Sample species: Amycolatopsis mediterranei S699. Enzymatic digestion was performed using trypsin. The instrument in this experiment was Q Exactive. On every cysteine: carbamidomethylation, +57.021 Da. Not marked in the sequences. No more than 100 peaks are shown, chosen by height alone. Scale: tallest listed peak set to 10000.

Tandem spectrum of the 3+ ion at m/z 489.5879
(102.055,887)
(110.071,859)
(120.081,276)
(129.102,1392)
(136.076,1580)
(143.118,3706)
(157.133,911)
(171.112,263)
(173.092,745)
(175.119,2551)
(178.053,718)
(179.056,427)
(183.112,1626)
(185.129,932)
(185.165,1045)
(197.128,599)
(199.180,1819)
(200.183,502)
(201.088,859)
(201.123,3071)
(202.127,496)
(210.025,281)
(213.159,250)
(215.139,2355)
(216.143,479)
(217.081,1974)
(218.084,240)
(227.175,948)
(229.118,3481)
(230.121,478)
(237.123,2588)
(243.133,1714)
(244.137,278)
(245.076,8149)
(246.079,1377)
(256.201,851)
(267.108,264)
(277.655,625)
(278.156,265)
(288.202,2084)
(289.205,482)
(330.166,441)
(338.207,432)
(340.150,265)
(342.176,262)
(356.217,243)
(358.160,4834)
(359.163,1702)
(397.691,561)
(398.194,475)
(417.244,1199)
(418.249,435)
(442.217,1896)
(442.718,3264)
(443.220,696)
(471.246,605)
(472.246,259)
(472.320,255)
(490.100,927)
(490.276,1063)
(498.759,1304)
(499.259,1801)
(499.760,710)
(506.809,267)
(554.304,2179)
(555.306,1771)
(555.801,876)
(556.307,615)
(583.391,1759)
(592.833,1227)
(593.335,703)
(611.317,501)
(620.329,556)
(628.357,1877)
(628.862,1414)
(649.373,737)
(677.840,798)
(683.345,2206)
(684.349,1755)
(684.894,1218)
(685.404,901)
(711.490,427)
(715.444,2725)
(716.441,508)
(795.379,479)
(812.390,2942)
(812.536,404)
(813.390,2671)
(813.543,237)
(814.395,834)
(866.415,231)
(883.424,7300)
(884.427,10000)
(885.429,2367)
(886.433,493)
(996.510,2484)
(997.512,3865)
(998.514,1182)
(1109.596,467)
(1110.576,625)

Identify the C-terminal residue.
That is arginine (R).

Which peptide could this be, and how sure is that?
IDELIAEEHELR
Estimated probability: 99%

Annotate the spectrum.
  102.055 Imm-E
  110.071 Imm-H
  175.119 y1
  201.123 a2
  202.127 a2 isotope
  229.118 b2
  230.121 b2 isotope
  277.655 y4(2+)
  278.156 y4(2+) isotope
  288.202 y2
  289.205 y2 isotope
  330.166 a3
  338.207 internal ELI-18
  340.150 b3-18
  342.176 y5(2+)
  356.217 internal ELI
  358.160 b3
  359.163 b3 isotope
  397.691 y6-18(2+)
  398.194 y6-18(2+) isotope
  417.244 y3
  418.249 y3 isotope
  442.217 y7(2+)
  471.246 b4
  472.246 b4 isotope
  498.759 y8(2+)
  554.304 y4
  683.345 y5
  684.349 y5 isotope
  812.390 y6
  813.390 y6 isotope
  814.395 y6 2nd isotope
  883.424 y7
  996.510 y8
  1109.596 y9